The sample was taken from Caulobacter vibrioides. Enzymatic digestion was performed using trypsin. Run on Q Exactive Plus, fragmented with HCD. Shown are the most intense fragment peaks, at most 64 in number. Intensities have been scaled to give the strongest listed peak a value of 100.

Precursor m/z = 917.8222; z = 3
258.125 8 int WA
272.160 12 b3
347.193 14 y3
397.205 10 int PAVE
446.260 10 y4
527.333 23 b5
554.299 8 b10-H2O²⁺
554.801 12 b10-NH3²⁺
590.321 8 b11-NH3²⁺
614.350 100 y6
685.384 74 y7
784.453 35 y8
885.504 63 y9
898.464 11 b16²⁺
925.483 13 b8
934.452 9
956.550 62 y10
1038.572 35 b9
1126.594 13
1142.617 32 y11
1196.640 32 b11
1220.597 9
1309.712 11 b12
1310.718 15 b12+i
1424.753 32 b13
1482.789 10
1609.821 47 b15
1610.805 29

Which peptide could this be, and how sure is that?
VATVRPDWLSALDGQWATVAPAVEAK, very high